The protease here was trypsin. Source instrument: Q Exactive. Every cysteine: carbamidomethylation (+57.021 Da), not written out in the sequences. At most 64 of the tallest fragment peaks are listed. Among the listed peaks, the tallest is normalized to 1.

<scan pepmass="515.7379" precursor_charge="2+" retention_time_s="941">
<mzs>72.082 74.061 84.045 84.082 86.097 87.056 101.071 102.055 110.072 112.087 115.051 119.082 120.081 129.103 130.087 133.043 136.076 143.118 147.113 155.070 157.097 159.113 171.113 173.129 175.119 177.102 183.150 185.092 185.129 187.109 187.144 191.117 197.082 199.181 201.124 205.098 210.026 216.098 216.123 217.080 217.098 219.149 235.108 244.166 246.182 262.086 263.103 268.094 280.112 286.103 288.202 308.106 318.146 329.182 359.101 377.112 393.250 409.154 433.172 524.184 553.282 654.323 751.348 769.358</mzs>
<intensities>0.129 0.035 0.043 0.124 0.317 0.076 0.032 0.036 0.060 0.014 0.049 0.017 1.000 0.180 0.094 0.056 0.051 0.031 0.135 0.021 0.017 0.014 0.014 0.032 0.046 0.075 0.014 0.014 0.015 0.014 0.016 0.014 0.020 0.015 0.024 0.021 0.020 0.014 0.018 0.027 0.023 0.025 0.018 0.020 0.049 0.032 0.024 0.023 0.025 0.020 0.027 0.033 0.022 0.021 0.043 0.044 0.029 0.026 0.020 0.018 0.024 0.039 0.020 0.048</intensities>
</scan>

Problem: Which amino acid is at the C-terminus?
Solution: Lysine, K.

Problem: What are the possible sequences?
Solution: GGFDTCFVK
Probability: 99%
Alternatives: -

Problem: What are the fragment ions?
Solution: {"72.082": "Imm-V", "74.061": "Imm-T", "84.082": "Imm-K-NH3", "87.056": "a2", "115.051": "b2", "120.081": "Imm-F", "129.103": "y1-H2O", "130.087": "y1-NH3", "133.043": "Imm-C(cam)", "147.113": "y1", "177.102": "int. GF-CO", "205.098": "int. GF", "235.108": "int. FD-CO", "246.182": "y2", "262.086": "int. TC", "263.103": "int. FD", "280.112": "int. CF-CO", "308.106": "int. CF", "359.101": "int. DTC-H2O", "377.112": "int. DTC", "393.250": "y3", "409.154": "int. TCF", "524.184": "int. FDTC", "553.282": "y4", "654.323": "y5", "751.348": "y6-H2O", "769.358": "y6"}

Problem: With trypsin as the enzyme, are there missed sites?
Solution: The peptide contains none.